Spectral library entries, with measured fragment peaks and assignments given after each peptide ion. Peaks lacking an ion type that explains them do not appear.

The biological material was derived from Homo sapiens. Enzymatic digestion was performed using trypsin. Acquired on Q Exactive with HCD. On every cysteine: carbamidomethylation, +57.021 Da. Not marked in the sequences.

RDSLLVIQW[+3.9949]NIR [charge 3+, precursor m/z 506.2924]
101.071	64	imm. Q
175.119	172	y1
242.150	60	internal IQ
288.203	53	y2
359.167	40	b3
385.219	37	y3-NH3
402.246	166	y3
444.257	73	a4
472.251	348	b4
557.339	242	a5
575.292	135	y4-NH3
585.334	999	b5
592.319	534	y4
656.408	431	a6
684.402	981	b6
703.351	199	y5-NH3
720.377	843	y5
769.491	103	a7
797.486	137	b7
816.435	43	y6-NH3
833.461	465	y6
932.530	110	y7
Estimated confidence: good, 90%

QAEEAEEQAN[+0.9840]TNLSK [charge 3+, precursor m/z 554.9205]
101.071	333	a1
102.055	786	imm. E
129.102	169	y1-H2O
147.113	156	y1
183.077	136	b2-NH3
201.087	198	internal AE
234.145	288	y2
241.082	351	internal EE-H2O
259.092	228	internal EE
311.135	170	b3-H2O
312.119	313	b3-NH3
329.145	177	b3
330.128	203	internal AEE
331.125	134	internal N[+0.9840]TN
347.229	148	y3
429.719	152	y8-H2O^2
440.177	197	b4-H2O
441.159	192	b4-NH3
458.188	217	b4
461.270	179	y4
511.215	287	b5-H2O
512.201	129	b5-NH3
529.224	331	b5
562.319	437	y5
640.256	241	b6-H2O
658.267	353	b6
677.345	999	y6
748.382	854	y7
859.415	250	y8-NH3
Estimated confidence: firm, 98%

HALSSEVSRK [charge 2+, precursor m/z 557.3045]
110.071	732	imm. H
129.102	57	y1-H2O
147.113	29	y1
181.108	344	a2
209.103	980	b2
304.177	226	b3-H2O
322.187	126	b3
381.224	36	a4
391.209	34	b4-H2O
409.220	27	b4
484.251	93	b9^2
488.773	38	y9^2
489.313	60	y4
548.298	212	parent-H2O^2
618.356	36	y5
705.388	128	y6
792.419	480	y7
887.495	50	y8-H2O
888.482	52	y8-NH3
905.503	999	y8
958.530	27	y9-H2O
959.519	30	y9-NH3
976.540	599	y9
Estimated confidence: firm, 99%